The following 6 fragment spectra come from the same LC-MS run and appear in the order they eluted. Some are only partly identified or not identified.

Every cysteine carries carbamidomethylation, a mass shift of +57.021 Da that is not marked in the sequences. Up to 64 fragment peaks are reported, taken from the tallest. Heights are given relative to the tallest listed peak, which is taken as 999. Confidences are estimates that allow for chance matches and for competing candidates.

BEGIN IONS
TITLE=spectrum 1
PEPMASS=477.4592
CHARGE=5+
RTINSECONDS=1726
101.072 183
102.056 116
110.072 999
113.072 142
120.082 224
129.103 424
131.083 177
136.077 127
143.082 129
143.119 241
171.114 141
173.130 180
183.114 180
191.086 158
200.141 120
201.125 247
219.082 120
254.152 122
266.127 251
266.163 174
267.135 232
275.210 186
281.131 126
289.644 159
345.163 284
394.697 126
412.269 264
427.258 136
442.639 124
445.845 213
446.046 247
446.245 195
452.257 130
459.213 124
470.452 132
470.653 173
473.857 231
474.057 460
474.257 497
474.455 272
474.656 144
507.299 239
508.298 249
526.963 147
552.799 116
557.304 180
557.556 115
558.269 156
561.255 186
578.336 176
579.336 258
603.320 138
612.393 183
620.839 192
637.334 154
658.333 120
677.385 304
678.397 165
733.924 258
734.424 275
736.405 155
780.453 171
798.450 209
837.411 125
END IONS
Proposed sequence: GTHQHQVELIERDEVSLHKK - 99%
Theoretical neutral mass: 2382.2404 Da; Precursor neutral mass: 2382.260 Da; Order not fixed by the main ion series: G1-T2, H3-H5, E11-E14, S16-L17
Peak labels:
- 275.210: y2+
- 412.269: y3+
- 612.393: y5+
- 620.839: y10++
- 677.385: y11++
- 733.924: y12++
- 798.450: y13++
- 445.845: y18^5
- 561.255: b5+
- 281.131: b5++
- 345.163: b6++
- 394.697: b7++
- 459.213: b8++
- 558.269: b14+++
- 129.103: y1-H2O+
- 131.083: a2+
- 473.857: p-H2O^5
- 474.057: p-NH3^5
- 101.072: Q immonium
- 102.056: E immonium
- 110.072: H immonium
- 446.046: y18^5 M+1
- 446.245: y18^5 M+2
- 474.257: p-NH3^5 M+1
- 474.455: p-NH3^5 M+2
- 474.656: p-NH3^5 M+3
- 734.424: y12++ M+1

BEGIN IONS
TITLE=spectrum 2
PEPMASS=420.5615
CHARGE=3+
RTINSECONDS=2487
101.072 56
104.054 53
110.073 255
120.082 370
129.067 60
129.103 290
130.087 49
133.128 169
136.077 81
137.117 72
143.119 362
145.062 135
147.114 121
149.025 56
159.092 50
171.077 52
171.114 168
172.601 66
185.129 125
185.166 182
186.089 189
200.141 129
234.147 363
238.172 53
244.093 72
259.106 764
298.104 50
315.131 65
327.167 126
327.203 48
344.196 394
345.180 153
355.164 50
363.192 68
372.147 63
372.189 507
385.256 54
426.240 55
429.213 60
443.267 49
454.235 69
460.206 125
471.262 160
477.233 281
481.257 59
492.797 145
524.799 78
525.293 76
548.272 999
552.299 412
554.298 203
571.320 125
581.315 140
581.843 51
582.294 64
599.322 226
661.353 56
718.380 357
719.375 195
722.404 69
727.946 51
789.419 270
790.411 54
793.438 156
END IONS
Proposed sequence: SGNIVAGIANESK - 99%
Theoretical neutral mass: 1258.6517 Da; Precursor neutral mass: 1258.663 Da; Order not fixed by the main ion series: S1-G2
Peak labels:
- 147.114: y1+
- 234.147: y2+
- 363.192: y3+
- 477.233: y4+
- 548.272: y5+
- 661.353: y6+
- 718.380: y7+
- 789.419: y8+
- 145.062: b2+
- 259.106: b3+
- 372.189: b4+
- 471.262: b5+
- 599.322: b7+
- 129.103: y1-H2O+
- 130.087: y1-NH3+
- 345.180: y3-H2O+
- 460.206: y4-NH3+
- 355.164: b4-NH3+
- 454.235: b5-NH3+
- 581.315: b7-H2O+
- 582.294: b7-NH3+
- 344.196: a4+
- 443.267: a5+
- 101.072: int AG-CO
- 129.067: int AG
- 143.119: int VA-CO
- 171.114: int VA
- 185.129: int IA
- 186.089: int AN
- 244.093: int NE
- 315.131: int ANE
- 327.203: int NIV

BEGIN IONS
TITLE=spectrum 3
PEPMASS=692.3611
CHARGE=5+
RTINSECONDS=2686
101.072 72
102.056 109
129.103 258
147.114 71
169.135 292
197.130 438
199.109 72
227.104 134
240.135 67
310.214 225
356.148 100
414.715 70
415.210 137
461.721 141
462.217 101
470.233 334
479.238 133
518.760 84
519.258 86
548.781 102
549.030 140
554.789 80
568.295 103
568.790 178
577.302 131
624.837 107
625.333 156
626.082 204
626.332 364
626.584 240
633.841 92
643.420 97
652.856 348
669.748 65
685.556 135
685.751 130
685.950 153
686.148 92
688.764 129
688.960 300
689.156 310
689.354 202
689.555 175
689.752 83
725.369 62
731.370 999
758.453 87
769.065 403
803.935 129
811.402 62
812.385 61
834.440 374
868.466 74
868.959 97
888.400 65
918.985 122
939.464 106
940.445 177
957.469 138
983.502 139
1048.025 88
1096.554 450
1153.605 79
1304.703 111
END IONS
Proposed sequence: QKKEGEEQPVLPEETESSKPGPSAHDLAAQLK - 90%
Theoretical neutral mass: 3456.7373 Da; Precursor neutral mass: 3456.769 Da; Order not fixed by the main ion series: Q1-E7, P9-V10, S17-K19, P20-H25, L27-L31
Peak labels:
- 147.114: y1+
- 643.420: y6+
- 758.453: y7+
- 1304.703: y13+
- 652.856: y13++
- 803.935: y16++
- 868.466: y17++
- 918.985: y18++
- 983.502: y19++
- 1048.025: y20++
- 1096.554: y21++
- 731.370: y21+++
- 769.065: y22+++
- 834.440: y24+++
- 415.210: b7++
- 957.469: b8+
- 479.238: b8++
- 577.302: b10++
- 633.841: b11++
- 129.103: y1-H2O+
- 240.135: b2-NH3+
- 812.385: b7-NH3+
- 939.464: b8-H2O+
- 940.445: b8-NH3+
- 470.233: b8-H2O++
- 518.760: b9-H2O++
- 519.258: b9-NH3++
- 568.295: b10-H2O++
- 568.790: b10-NH3++
- 624.837: b11-H2O++
- 625.333: b11-NH3++
- 101.072: a1+
- 688.764: p-H2O^5
- 688.960: p-NH3^5
- 169.135: int PV-CO
- 197.130: int PV
- 199.109: int PE-CO
- 227.104: int PE
- 310.214: int PVL
- 356.148: int PEE
- 102.056: E immonium
- 689.156: p-NH3^5 M+1
- 689.354: p-NH3^5 M+2
- 689.555: p-NH3^5 M+3

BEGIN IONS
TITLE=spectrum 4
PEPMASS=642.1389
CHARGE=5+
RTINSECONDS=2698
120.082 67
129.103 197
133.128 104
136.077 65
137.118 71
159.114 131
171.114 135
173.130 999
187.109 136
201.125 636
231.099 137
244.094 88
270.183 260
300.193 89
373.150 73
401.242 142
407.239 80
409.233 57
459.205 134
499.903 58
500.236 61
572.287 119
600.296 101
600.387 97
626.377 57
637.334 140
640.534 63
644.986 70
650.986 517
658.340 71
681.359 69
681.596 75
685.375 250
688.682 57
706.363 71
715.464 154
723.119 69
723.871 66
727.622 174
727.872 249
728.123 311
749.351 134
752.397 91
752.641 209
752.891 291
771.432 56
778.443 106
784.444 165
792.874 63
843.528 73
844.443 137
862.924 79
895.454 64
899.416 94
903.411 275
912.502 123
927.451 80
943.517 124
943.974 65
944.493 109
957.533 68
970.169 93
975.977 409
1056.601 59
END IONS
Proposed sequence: SLVSVTKEGLELPEDEEEKKKM[+15.9949]EESKAK - 60%
Precursor neutral mass: 3205.658 Da
Peak labels:
- 862.924: y14++
- 927.451: y15++
- 975.977: y16++
- 650.986: y16+++
- 688.682: y17+++
- 201.125: b2+
- 300.193: b3+
- 129.103: y1-H2O+
- 895.454: y15-CH4SO++
- 943.974: y16-CH4SO++
- 173.130: a2+

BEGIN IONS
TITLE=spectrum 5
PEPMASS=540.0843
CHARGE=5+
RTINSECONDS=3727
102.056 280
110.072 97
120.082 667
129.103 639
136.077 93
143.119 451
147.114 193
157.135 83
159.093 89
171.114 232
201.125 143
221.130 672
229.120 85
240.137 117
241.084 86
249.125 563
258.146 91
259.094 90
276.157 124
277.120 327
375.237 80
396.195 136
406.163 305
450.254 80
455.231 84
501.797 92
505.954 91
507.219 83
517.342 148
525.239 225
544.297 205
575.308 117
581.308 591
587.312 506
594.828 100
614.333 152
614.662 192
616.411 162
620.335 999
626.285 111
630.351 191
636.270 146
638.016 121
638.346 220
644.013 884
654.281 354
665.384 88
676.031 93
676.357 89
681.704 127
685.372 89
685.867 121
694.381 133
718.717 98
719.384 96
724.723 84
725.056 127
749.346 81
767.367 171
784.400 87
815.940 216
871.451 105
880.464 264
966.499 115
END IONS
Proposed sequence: TFFEELAVEDKQAGEEEKVLKEK - 99%
Theoretical neutral mass: 2695.3592 Da; Precursor neutral mass: 2695.385 Da; Order not fixed by the main ion series: T1-F2, G14-E15, E16-K18, L20-K21
Peak labels:
- 147.114: y1+
- 276.157: y2+
- 517.342: y4+
- 616.411: y5+
- 501.797: y8++
- 594.828: y10++
- 630.351: y11++
- 694.381: y12++
- 505.954: y13+++
- 815.940: y14++
- 544.297: y14+++
- 880.464: y15++
- 587.312: y15+++
- 620.335: y16+++
- 644.013: y17+++
- 681.704: y18+++
- 724.723: y19+++
- 249.125: b2+
- 396.195: b3+
- 525.239: b4+
- 654.281: b5+
- 767.367: b6+
- 129.103: y1-H2O+
- 258.146: y2-H2O+
- 685.372: y12-H2O++
- 685.867: y12-NH3++
- 871.451: y15-H2O++
- 636.270: b5-H2O+
- 221.130: a2+
- 626.285: a5+
- 143.119: int AV-CO
- 171.114: int AV
- 201.125: int VE-CO
- 229.120: int VE
- 241.084: int EE-H2O
- 259.094: int EE
- 277.120: int FE
- 406.163: int FEE
- 102.056: E immonium
- 120.082: F immonium
- 725.056: y19+++ M+1

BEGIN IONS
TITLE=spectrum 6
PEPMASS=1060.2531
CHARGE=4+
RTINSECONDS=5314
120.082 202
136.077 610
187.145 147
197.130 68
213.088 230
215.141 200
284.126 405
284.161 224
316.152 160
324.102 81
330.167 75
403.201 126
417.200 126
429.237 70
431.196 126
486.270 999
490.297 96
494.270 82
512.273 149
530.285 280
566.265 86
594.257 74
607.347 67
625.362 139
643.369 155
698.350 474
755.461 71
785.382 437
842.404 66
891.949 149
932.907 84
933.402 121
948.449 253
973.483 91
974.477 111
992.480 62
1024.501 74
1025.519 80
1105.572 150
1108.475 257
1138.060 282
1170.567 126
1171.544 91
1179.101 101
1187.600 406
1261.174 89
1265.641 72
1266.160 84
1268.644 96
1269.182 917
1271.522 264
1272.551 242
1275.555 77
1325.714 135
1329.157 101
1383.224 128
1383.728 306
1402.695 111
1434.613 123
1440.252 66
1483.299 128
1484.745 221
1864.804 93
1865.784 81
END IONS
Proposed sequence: CKEINISFIPHESQVYTLDVPDAFYYCYSPDPGNAK - 90%
Theoretical neutral mass: 4236.9449 Da; Precursor neutral mass: 4236.983 Da; Order not fixed by the main ion series: C1-F8, P10-Q14, T17-D19, P21-A23, P30-D31, P32-K36
Peak labels:
- 486.270: y5+
- 698.350: y7+
- 785.382: y8+
- 948.449: y9+
- 1108.475: y10+
- 1271.522: y11+
- 1434.613: y12+
- 1864.804: y16+
- 932.907: y16++
- 992.480: b8+
- 1105.572: b9+
- 842.404: b14++
- 891.949: b15++
- 973.483: b16++
- 1138.060: b19++
- 1187.600: b20++
- 1329.157: b23++
- 1402.695: b24++
- 974.477: b8-H2O+
- 1179.101: b20-NH3++
- 187.145: int TL-CO
- 197.130: int VP
- 213.088: int PD
- 215.141: int TL
- 284.126: int PDA
- 324.102: int YC
- 330.167: int TLD
- 429.237: int TLDV
- 431.196: int PDAF
- 594.257: int PDAFY
- 120.082: F immonium
- 136.077: Y immonium
- 933.402: y16++ M+1

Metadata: In terms of species, the sample is from Homo sapiens. Sample details: extract: whole proteome; method: triplex SILAC (light/medium/heavy), basic reversed-phase fractionation, Q Exactive; silac mix: light DMSO, medium lenalidomide 1 uM, heavy lenalidomide 10 uM; fraction: 19. The digesting enzyme was trypsin. The data were collected using HCD fragmentation.